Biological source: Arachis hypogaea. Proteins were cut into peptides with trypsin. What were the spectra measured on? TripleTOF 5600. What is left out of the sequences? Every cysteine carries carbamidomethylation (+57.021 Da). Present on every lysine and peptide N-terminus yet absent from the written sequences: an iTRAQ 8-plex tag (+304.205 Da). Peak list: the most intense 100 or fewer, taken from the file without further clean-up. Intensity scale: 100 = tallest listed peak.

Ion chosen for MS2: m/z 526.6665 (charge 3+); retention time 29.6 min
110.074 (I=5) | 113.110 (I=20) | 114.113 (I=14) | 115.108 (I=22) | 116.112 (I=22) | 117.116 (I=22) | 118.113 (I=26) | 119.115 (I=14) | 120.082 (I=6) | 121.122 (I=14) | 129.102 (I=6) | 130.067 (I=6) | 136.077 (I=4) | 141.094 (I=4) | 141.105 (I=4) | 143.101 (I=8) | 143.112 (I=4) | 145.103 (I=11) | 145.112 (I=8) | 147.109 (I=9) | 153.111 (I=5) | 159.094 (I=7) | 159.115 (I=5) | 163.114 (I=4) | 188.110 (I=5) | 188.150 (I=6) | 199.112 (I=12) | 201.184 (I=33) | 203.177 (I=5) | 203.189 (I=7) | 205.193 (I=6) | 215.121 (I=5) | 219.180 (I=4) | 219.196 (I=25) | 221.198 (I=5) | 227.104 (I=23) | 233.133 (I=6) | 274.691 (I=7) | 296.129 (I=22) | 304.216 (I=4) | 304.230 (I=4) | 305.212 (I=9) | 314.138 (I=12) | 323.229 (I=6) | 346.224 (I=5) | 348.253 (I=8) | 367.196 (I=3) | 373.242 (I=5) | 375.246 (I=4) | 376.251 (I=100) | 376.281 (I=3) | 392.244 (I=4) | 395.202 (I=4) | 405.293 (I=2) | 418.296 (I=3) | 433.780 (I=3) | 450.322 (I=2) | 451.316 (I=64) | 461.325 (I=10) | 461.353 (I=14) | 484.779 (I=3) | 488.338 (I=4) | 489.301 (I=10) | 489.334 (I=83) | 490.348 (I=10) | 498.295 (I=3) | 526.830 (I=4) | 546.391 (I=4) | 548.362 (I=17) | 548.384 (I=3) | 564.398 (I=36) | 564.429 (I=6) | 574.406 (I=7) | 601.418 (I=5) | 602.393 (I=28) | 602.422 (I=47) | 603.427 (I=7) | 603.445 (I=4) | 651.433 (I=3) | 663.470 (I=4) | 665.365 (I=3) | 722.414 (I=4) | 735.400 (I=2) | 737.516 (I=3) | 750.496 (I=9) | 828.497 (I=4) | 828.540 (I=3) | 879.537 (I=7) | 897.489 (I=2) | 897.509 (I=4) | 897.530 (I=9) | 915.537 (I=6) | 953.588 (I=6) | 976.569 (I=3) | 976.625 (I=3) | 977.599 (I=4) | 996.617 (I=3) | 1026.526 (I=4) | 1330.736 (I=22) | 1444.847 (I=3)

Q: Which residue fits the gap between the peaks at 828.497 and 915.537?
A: The spacing comes out at 87.040. That corresponds to serine (S), residue mass 87.032.

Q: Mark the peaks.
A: 113.110 is tag reporter, 114.113 is tag reporter, 115.108 is tag reporter, 116.112 is tag reporter, 117.116 is tag reporter, 118.113 is tag reporter, 119.115 is tag reporter, 121.122 is tag reporter, 305.212 is cleaved tag, 348.253 is a1+, 376.251 is b1+, 451.316 is y1+, 489.334 is b2+, 546.391 is y2-H2O+, 564.398 is y2+, 602.422 is b3+, 603.427 is b3+ iso1, 663.470 is y3+, 750.496 is y4+, 828.497 is b5+, 879.537 is y5+, 897.530 is b6-H2O+, 915.537 is b6+, 996.617 is b7-H2O+

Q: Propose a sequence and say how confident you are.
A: AIIPESVLK (firm)

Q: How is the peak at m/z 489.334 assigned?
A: m/z 489.334, ion b2+, the first 2 residues (AI), charge 1+.